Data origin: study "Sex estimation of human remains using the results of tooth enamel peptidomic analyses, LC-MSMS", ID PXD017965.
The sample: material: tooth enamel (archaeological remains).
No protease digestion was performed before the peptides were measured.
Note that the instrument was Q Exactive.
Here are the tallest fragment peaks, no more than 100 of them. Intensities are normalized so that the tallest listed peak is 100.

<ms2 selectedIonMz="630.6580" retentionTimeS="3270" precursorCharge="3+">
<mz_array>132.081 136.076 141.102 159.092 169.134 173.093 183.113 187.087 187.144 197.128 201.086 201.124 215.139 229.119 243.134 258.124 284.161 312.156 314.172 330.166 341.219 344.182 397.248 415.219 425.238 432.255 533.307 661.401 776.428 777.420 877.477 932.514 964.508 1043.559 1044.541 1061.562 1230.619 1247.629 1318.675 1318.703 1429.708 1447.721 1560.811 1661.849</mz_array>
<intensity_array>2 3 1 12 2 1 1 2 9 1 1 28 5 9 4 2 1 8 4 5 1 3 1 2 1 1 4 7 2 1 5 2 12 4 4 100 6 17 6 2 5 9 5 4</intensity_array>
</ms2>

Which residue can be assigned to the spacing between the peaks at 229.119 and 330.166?
They sit 101.047 apart, and that matches threonine (T) (residue mass 101.048).

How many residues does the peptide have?
Length: 16 residues.

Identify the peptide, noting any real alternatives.
DLTLEAWPSTDKTKRE
Estimated confidence: 99%

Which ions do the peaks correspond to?
432.255,y(3)
533.307,y(4)
661.401,y(5)
776.428,y(6)
877.477,y(7)
964.508,y(8)
1061.562,y(9)
1318.675,y(11)
1447.721,y(12)
1560.811,y(13)
1661.849,y(14)
229.119,b(2)
330.166,b(3)
1043.559,y(9)-H2O
1044.541,y(9)-NH3
1230.619,y(10)-NH3
1429.708,y(12)-H2O
312.156,b(3)-H2O
425.238,b(4)-H2O
201.124,a(2)
173.093,internal-EA-CO
187.144,internal-LT-CO
197.128,internal-LT-H2O
201.086,internal-EA
215.139,internal-LT
243.134,internal-LE
258.124,internal-AW
314.172,internal-LEA
344.182,internal-TLE
415.219,internal-TLEA
159.092,immonium W

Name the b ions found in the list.
b2 and b3.

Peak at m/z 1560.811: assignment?
Peak m/z 1560.811 -> y(13): the last 13 residues (LEAWPSTDKTKRE), charge 1+.

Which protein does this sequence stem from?
Amelogenin, X isoform (AMELX, Q99217), residues 173 to 188.

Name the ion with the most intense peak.
m/z 1061.562: y(9), the last 9 residues (PSTDKTKRE), charge 1+.